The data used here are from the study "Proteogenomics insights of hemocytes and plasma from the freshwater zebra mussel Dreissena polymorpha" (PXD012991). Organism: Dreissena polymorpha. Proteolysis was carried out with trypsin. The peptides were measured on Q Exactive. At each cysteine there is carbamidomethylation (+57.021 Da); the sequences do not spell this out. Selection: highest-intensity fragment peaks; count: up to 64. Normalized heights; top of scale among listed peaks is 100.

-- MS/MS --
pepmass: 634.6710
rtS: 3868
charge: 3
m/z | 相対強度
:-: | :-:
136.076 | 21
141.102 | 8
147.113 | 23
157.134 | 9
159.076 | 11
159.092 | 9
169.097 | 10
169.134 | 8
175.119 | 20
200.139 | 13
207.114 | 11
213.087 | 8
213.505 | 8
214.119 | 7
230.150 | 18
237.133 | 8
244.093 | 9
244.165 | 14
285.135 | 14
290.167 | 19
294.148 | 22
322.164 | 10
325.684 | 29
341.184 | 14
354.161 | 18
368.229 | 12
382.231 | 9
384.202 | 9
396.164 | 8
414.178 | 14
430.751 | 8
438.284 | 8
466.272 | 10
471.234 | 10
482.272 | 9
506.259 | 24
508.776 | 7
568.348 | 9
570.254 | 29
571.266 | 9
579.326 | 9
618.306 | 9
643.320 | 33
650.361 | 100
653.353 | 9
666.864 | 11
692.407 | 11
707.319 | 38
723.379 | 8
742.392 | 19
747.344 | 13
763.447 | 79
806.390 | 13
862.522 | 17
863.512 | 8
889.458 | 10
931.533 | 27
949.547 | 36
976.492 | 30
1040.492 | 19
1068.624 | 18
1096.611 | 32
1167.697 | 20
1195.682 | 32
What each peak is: {"y1 +K": 147.113, "y2 +M[Oxidation]": 294.148, "y4 +FE": 570.254, "y5 +H": 707.319, "y5++": 354.161, "y6 +V": 806.390, "y8 +SF": 1040.492, "b2 +AP": 169.097, "b4 +IR": 438.284, "b6 +PD": 650.361, "b6++": 325.684, "b7 +I": 763.447, "b7++": 382.231, "b8 +V": 862.522, "b9 +S": 949.547, "b10 +F": 1096.611, "b11 +V": 1195.682, "b12++ +H": 666.864, "y2-CH4SO": 230.150, "y4-CH4SO": 506.259, "y5-CH4SO": 643.320, "y5-CH4SO++": 322.164, "y6-CH4SO": 742.392, "y7-CH4SO": 889.458, "y8-CH4SO": 976.492, "y10-NH3++": 618.306, "b9-H2O": 931.533, "b9-H2O++": 466.272, "a2": 141.102, "a10": 1068.624, "internal-PD": 213.087, "internal-VH": 237.133, "internal-HF": 285.135, "internal-FVH": 384.202, "internal-HFE-H2O": 396.164, "internal-HFE": 414.178, "internal-SFVH": 471.234, "internal-IRPD": 482.272, "internal-PIRPD": 579.326, "internal-PIRPDI": 692.407}
Sequence: APIRPDIVSFVHFEM[Oxidation]K
Chance of being right: 0.99
Elemental formula: C88H136N22O23S; Theoretical neutral mass: 1900.9869 Da; Mass error: +2.2 ppm; Intensity explained: 75%; Bond coverage: 11 of 15; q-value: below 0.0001; From protein: Large ribosomal subunit protein uL4 C-terminal domain-containing protein (DPMN_106586, A0A9D4QJX5); Position in protein: 28-43; Species: Dreissena polymorpha